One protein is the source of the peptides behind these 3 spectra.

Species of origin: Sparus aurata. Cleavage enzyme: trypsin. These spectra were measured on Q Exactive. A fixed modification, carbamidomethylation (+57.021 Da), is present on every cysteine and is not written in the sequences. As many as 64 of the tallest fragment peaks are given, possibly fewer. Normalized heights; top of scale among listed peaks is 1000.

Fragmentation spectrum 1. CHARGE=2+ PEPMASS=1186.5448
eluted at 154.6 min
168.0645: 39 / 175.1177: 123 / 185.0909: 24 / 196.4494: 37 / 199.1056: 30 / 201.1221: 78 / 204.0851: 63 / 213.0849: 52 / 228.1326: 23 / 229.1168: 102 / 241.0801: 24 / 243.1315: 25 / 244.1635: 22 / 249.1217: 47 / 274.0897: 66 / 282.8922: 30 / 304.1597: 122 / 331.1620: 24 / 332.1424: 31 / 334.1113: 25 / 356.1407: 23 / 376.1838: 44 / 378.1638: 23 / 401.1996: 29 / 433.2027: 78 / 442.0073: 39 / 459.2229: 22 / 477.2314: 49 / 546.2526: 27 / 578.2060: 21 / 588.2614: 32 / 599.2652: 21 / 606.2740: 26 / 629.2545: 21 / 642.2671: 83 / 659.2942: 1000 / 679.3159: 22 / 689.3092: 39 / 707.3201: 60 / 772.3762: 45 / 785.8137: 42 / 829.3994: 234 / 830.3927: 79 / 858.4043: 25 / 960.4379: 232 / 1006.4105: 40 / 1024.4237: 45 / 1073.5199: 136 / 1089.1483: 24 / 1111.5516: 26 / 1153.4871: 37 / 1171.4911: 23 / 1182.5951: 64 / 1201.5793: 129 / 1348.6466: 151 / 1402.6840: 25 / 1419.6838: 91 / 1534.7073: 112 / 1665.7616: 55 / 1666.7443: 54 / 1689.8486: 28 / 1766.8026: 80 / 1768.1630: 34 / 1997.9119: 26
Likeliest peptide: DLFTETMDAFQIMGIPEEER (near certain, 99%)
Peak labels:
y1	175.1177
y2	304.1597
y3	433.2027
y5	659.2942
y6	772.3762
y7	829.3994
y8	960.4379
y9	1073.5199
y10	1201.5793
y11	1348.6466
y12	1419.6838
y13	1534.7073
y14	1665.7616
y15	1766.8026
b2	229.1168
b3	376.1838
b4	477.2314
b5	606.2740
b6	707.3201
b9	1024.4237
b10	1171.4911
y5-NH3	642.2671
b4-H2O	459.2229
b5-H2O	588.2614
b6-H2O	689.3092
b9-H2O	1006.4105
b10-H2O	1153.4871
a2	201.1221
int. FT	249.1217
int. TET	332.1424
int. PEE	356.1407
int. FTE	378.1638

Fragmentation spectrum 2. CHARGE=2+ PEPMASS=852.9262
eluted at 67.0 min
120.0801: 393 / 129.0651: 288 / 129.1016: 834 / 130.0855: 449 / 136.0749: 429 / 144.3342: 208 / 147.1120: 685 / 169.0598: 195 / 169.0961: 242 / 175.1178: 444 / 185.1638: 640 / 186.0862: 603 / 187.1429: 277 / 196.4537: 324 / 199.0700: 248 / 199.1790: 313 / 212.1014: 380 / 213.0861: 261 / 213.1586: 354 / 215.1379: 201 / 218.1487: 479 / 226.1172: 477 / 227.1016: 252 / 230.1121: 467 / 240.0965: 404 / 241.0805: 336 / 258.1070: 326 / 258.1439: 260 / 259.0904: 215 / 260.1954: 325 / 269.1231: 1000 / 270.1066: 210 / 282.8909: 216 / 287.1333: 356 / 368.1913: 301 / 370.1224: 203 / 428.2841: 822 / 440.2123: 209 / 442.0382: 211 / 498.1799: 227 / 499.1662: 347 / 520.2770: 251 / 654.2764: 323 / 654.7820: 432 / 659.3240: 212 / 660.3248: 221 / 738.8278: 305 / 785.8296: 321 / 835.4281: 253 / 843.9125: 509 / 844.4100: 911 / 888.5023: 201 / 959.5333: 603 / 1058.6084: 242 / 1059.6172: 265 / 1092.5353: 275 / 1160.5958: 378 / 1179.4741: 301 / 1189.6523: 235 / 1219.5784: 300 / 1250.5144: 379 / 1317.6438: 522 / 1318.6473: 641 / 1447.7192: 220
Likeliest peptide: QEEEMVAKEEELIK (very likely, 90%)
Peak labels:
y1	147.1120
y2	260.1954
y7	888.5023
y8	959.5333
y9	1058.6084
y10	1189.6523
y12	1447.7192
b2	258.1070
y1-H2O	129.1016
y1-NH3	130.0855
b2-H2O	240.0965
b2-NH3	241.0805
b3-NH3	370.1224
b4-H2O	498.1799
b4-NH3	499.1662
a2	230.1121
precursor-H2O(2+)	843.9125
precursor-NH3(2+)	844.4100
y9+i	1059.6172

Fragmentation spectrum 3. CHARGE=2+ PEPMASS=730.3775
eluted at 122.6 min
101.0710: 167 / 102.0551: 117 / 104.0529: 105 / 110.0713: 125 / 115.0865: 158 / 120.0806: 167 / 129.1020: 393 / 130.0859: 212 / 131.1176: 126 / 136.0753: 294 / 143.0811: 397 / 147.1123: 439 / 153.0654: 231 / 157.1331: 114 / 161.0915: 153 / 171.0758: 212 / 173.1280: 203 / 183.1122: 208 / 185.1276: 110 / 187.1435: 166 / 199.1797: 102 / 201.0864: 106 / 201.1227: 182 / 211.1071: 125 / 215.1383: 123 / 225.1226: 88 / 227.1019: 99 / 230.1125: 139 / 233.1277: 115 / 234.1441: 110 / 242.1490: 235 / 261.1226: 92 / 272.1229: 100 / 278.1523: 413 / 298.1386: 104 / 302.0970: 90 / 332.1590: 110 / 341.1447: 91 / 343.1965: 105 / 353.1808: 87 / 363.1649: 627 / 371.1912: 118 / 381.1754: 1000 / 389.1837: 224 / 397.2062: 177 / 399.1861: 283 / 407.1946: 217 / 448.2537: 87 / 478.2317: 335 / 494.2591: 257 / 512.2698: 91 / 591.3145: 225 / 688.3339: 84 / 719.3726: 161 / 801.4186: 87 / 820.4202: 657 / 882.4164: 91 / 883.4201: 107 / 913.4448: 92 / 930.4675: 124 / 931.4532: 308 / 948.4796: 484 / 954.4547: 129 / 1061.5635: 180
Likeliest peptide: (pyro)-QVSTLQTQLAEMK (near certain, 99%)
Peak labels:
y1	147.1123
y2	278.1523
y3	407.1946
y4	478.2317
y5	591.3145
y6	719.3726
y7	820.4202
y8	948.4796
y9	1061.5635
b2	211.1071
b3	298.1386
b4	399.1861
b5	512.2698
y1-H2O	129.1020
y1-NH3	130.0859
y2-NH3	261.1226
y3-H2O	389.1837
y8-H2O	930.4675
y8-NH3	931.4532
b4-H2O	381.1754
b5-H2O	494.2591
a2	183.1122
a4	371.1912
int. LA-CO	157.1331
int. LA	185.1276
int. TL-CO	187.1435
int. AE	201.0864
int. TL	215.1383
int. QT	230.1125
int. LQ	242.1490
int. TLQ	343.1965
imm(Q)	101.0710
imm(E)	102.0551
imm(M)	104.0529

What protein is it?
Myosin-9 (MYH9, A0A671YDP7).